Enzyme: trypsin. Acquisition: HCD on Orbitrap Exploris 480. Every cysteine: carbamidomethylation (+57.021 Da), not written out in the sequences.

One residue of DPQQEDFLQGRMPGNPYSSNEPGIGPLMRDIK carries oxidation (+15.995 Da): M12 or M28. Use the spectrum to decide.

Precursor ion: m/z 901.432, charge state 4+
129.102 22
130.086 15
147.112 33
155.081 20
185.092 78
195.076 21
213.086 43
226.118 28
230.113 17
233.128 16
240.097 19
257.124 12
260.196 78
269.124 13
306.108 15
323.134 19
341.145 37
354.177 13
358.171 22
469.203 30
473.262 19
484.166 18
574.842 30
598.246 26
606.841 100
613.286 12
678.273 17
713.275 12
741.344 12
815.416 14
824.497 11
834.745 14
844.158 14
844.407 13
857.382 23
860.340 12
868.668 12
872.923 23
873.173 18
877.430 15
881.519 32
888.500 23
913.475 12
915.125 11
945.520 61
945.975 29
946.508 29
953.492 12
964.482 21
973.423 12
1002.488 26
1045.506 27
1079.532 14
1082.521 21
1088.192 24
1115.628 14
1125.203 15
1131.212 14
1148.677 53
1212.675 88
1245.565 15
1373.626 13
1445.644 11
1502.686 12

Fits M28, not M12: y(11)^2+ at 606.841, y(8) at 945.520 and y(11) at 1212.675. The peptide is DPQQEDFLQGRMPGNPYSSNEPGIGPLM(ox)RDIK; the site is M28.

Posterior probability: 99%
Interpreted peaks: 129.10 y(1)-H2O, 130.09 y(1)-NH3, 147.11 y(1), 155.08 internal PG, 185.09 a(2), 195.08 b(2)-H2O, 213.09 b(2), 226.12 internal PQ, 257.12 internal QQ, 260.20 y(2), 269.12 internal PGN, 323.13 b(3)-H2O, 341.15 b(3), 354.18 internal PQQ, 469.20 b(4), 473.26 y(8)^2+, 574.84 y(11)-CH4SO^2+, 598.25 b(5), 606.84 y(11)^2+, 678.27 internal PYSSNE, 713.28 b(6), 815.42 y(15)^2+, 824.50 y(7)-CH4SO, 834.75 y(23)^3+, 857.38 b(15)^2+, 860.34 b(7), 877.43 y(24)^3+, 881.52 y(8)-CH4SO, 888.50 y(7), 915.13 y(25)^3+, 945.52 y(8), 973.42 b(8), 1002.49 y(18)^2+, 1045.51 y(28)^3+, 1079.53 y(20)^2+, 1088.19 y(29)^3+, 1115.63 y(10), 1148.68 y(11)-CH4SO, 1212.68 y(11), 1445.64 b(12)